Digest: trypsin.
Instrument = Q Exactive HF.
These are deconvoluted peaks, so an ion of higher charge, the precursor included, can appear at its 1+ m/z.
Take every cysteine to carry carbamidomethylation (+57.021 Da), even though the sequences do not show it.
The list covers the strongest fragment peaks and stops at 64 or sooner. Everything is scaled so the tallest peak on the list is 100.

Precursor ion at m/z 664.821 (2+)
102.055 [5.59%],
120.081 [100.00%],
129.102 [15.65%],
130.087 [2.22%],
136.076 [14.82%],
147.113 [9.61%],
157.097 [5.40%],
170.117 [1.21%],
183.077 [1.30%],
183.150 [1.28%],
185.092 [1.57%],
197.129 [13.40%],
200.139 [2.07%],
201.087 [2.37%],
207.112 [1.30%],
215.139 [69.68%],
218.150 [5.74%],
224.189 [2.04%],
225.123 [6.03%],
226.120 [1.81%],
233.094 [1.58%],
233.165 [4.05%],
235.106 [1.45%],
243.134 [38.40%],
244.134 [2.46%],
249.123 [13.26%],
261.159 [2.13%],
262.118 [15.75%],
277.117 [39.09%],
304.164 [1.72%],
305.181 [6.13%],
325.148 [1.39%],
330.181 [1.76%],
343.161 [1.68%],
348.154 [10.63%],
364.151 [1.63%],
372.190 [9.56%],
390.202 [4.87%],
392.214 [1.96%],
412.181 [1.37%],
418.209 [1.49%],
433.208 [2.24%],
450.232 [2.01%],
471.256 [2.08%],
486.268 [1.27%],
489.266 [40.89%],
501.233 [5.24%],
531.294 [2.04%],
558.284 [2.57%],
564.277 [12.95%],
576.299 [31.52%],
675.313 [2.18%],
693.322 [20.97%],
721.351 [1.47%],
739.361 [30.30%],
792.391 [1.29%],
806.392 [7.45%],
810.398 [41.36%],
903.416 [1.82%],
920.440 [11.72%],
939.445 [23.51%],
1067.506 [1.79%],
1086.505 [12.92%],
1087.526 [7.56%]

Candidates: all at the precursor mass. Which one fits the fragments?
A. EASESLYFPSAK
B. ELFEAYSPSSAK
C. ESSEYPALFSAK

B fits best. Count of matched b and y ions: 4 for A, 12 for B and 3 for C.

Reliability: 99%
Labelled peaks: 147.113 is y1; 218.150 is y2; 305.181 is y3; 392.214 is y4; 489.266 is y5; 576.299 is y6; 739.361 is y7; 810.398 is y8; 939.445 is y9; 1086.505 is y10; 243.134 is b2; 390.202 is b3; 129.102 is y1-H2O; 130.087 is y1-NH3; 200.139 is y2-H2O; 471.256 is y5-H2O; 558.284 is y6-H2O; 721.351 is y7-H2O; 792.391 is y8-H2O; 225.123 is b2-H2O; 372.190 is b3-H2O; 501.233 is b4-H2O; 102.055 is a1; 215.139 is a2; 157.097 is SP-CO internal; 183.077 is EA-H2O internal; 185.092 is SP internal; 201.087 is EA internal; 207.112 is AY-CO internal; 233.165 is LF-CO internal; 235.106 is AY internal; 249.123 is FE-CO internal; 261.159 is LF internal; 277.117 is FE internal; 343.161 is PSSA internal; 348.154 is FEA internal; 364.151 is EAY internal; 120.081 is immonium F; 136.076 is immonium Y